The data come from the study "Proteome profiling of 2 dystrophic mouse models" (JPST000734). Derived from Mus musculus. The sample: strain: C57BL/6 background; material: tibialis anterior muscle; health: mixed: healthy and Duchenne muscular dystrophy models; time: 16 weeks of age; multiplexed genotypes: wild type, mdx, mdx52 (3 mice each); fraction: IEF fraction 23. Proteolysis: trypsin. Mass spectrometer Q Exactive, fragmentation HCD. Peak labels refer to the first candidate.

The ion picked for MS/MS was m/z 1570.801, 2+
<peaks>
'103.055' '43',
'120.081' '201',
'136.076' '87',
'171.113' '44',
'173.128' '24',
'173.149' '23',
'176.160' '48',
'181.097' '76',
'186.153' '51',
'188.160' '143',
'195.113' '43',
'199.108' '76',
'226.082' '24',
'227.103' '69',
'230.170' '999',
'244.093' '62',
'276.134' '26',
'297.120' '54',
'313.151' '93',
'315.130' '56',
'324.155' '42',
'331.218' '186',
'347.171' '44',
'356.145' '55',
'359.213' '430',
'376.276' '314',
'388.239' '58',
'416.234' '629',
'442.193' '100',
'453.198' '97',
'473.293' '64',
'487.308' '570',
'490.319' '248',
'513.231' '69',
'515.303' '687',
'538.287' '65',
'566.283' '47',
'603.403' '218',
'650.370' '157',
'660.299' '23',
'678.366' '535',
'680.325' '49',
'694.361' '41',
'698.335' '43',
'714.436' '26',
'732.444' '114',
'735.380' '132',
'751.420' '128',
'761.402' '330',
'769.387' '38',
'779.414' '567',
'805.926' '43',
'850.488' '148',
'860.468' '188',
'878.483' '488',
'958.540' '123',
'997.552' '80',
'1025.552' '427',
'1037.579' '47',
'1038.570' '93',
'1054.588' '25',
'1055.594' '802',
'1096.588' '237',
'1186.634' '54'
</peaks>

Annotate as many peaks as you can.
376.28: y1, 490.32: y2, 603.40: y3, 732.44: y4, 958.54: y6, 1055.59: y7, 1186.63: y8, 359.21: b1, 416.23: b2, 515.30: b3, 678.37: b4, 779.41: b5, 878.48: b6, 1025.55: b7, 1096.59: b8, 473.29: y2-NH3, 714.44: y4-H2O, 1037.58: y7-H2O, 1038.57: y7-NH3, 761.40: b5-H2O, 860.47: b6-H2O, 331.22: a1, 388.24: a2, 487.31: a3, 650.37: a4, 751.42: a5, 850.49: a6, 997.55: a7, 171.11: internal PT-CO, 181.10: internal PT-H2O, 195.11: internal PP, 199.11: internal PT, 226.08: internal NE-H2O, 227.10: internal PE, 244.09: internal NE, 276.13: internal FQ, 297.12: internal NEA-H2O, 313.15: internal PTN, 315.13: internal NEA, 324.16: internal PPE, 347.17: internal AFQ, 356.15: internal PEE, 442.19: internal PTNE, 453.20: internal PPEE, 513.23: internal PTNEA, 566.28: internal PPEEL, 660.30: internal PTNEAF, 680.33: internal PPEELN, 120.08: Imm-F, 136.08: Imm-Y, 230.17: cleaved tag

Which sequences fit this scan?
[+229.1629]-EGVYTVFAPTNEAFQAMPPEELNK[+229.1629]
Certainty: confident, 99%

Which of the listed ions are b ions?
b1, b2, b3, b4, b5, b6, b7 and b8.

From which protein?
Transforming growth factor-beta-induced protein ig-h3 (Tgfbi, P82198), residues 534 to 557.

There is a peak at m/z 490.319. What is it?
At m/z 490.319 the ion is y2, which denotes the last 2 residues (NK), charge 1+.